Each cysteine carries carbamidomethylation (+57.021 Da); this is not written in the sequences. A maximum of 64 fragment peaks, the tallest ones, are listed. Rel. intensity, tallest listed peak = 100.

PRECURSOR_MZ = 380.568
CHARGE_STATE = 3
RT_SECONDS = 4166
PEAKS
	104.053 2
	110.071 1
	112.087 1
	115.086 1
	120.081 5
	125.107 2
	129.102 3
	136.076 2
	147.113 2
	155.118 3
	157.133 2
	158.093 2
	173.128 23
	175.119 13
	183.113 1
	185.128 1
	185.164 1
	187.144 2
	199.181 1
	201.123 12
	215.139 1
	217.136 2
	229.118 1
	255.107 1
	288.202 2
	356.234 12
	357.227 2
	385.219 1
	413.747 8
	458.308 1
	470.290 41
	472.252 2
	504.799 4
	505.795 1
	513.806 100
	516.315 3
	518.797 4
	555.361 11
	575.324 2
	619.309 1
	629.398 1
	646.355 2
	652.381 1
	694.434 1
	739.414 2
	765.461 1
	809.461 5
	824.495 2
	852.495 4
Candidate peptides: {"LSLDRPGLLR": "confident, 99%"}
Modifications: none | Calculated mass: 1138.6822 Da | Share of listed intensity explained: 83% | Cleavages seen: 9 of 9 | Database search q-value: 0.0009
Peaks accounted for:
| m/z | ion |
|---|---|
| 175.119 | y(1) +R |
| 288.202 | y(2) +L |
| 458.308 | y(4) +GL |
| 555.361 | y(5) +P |
| 356.234 | y(6)(2+) +R |
| 413.747 | y(7)(2+) +D |
| 470.290 | y(8)(2+) +L |
| 513.806 | y(9)(2+) +S |
| 201.123 | b(2) +LS |
| 739.414 | b(7) |
| 852.495 | b(8) +L |
| 158.093 | y(1)-17 |
| 694.434 | y(6)-17 |
| 809.461 | y(7)-17 |
| 504.799 | y(9)-18(2+) |
| 183.113 | b(2)-18 |
| 173.128 | a(2) |
| 824.495 | a(8) |
| 229.118 | internal LD |
| 385.219 | internal LDR |
| 472.252 | internal SLDR |
| 112.087 | imm(R-17) |

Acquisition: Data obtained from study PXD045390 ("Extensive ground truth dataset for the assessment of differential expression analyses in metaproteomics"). The proteins were cleaved with trypsin. Spectra from Orbitrap Exploris 480, fragmentation method HCD.